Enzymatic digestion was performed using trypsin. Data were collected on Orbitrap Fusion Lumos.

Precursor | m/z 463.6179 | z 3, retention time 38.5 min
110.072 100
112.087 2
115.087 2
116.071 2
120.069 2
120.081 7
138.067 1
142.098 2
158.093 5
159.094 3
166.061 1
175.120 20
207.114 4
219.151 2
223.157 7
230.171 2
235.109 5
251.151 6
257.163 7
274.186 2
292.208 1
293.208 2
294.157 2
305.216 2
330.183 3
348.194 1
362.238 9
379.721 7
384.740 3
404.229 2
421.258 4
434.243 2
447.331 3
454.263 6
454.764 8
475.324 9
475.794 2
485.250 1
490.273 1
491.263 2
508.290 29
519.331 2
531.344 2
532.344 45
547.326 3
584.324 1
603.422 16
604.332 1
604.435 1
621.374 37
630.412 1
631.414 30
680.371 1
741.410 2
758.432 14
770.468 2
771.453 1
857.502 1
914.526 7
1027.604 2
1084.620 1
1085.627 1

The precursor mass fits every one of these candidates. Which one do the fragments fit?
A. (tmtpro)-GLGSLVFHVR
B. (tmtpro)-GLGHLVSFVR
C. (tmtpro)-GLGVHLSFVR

C, sequence (tmtpro)-GLGVHLSFVR. In terms of matched b and y ions, the counts are 9 for A, 10 for B and 15 for C.

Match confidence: near certain
Fragment matches:
175.12	y1
274.19	y2
421.26	y3
508.29	y4
621.37	y5
758.43	y6
379.72	y6++
857.50	y7
914.53	y8
1027.60	y9
362.24	b1
475.32	b2
532.34	b3
631.41	b4
384.74	b5++
158.09	y1-NH3
257.16	y2-NH3
404.23	y3-NH3
491.26	y4-NH3
741.41	y6-NH3
475.79	b7-H2O++
447.33	a2
603.42	a4
207.11	int SF-CO
223.16	int HL-CO
235.11	int SF
251.15	int HL
294.16	int GVH
330.18	int LSF-H2O
348.19	int LSF
485.25	int HLSF
110.07	imm(H)
112.09	imm(R-NH3)
120.08	imm(F)
305.22	tag ion